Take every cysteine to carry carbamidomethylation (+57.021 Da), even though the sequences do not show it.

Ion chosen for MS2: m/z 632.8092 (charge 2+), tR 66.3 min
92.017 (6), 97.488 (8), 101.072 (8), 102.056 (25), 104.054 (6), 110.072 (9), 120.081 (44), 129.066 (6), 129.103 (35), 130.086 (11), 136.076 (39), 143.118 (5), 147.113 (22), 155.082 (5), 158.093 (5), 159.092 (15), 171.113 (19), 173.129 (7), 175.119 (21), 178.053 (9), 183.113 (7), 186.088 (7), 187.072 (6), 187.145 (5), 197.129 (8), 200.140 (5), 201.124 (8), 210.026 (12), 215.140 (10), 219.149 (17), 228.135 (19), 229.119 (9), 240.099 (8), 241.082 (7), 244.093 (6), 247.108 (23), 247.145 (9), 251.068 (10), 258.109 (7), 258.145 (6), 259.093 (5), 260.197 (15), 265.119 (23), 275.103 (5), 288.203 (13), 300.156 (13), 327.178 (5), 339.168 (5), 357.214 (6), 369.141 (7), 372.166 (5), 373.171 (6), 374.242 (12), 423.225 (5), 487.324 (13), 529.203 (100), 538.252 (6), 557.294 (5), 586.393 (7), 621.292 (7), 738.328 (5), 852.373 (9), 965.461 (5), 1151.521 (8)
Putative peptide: IGELNAEDFEK 99%
PTMs: none; Elemental formula: C55H85N13O21; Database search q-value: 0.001; Observed mass: 1263.604 Da
Fragment ions: 147.113 -> y1; 423.225 -> y3; 538.252 -> y4; 738.328 -> y6; 852.373 -> y7; 965.461 -> y8; 1151.521 -> y10; 171.113 -> b2; 300.156 -> b3; 129.103 -> y1-H2O; 130.086 -> y1-NH3; 258.145 -> y2-H2O; 143.118 -> a2; 102.056 -> imm. E; 120.081 -> imm. F

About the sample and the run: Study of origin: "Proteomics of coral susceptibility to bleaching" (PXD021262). Sample details: organism: Montipora capitata; material: coral tissue and skeletal matrix. Digestion enzyme: trypsin. The fragmentation method was HCD, and the measurements were made on Q Exactive.